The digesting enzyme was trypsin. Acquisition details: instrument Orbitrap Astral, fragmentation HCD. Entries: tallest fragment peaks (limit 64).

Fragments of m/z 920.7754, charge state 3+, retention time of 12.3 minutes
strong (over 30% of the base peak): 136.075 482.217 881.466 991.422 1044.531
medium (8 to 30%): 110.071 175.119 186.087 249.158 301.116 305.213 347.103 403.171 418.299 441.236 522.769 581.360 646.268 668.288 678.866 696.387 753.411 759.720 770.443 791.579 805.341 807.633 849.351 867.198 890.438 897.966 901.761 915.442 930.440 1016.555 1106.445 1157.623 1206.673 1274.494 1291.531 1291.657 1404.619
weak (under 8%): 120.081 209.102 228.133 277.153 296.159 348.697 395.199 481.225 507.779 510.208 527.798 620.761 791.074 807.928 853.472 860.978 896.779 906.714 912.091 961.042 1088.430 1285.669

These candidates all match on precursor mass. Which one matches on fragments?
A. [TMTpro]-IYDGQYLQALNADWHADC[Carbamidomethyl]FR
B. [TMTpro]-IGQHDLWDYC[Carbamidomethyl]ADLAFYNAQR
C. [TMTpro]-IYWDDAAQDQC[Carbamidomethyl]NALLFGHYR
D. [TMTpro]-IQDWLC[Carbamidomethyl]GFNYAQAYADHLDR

Choice A, [TMTpro]-IYDGQYLQALNADWHADC[Carbamidomethyl]FR.

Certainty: confident
Marked peaks: 881.466: b5+; 136.075: imm Y; 991.422: y7+; 482.217: y3+; 1044.531: b6+; 175.119: y1+; 110.071: imm H; 696.387: b3+; 805.341: y6+; 418.299: b1+; 668.288: y5+; 305.213: cleaved tag; 1157.623: b7+; 1291.531: y10+; 1404.619: y11+; 753.411: b4+; 186.087: int GQ; 249.158: int YL-CO; 581.360: b2+; 1106.445: y8+; 646.268: y10++; 403.171: y6++; 301.116: int DGQ; 1274.494: y10-NH3+; 347.103: int ADC[Carbamidomethyl]; 209.102: int HA; 277.153: int YL; 120.081: imm F; 228.133: int LN; 853.472: a5+; 1285.669: b8+; 510.208: int ADWH; 1088.430: y8-H2O+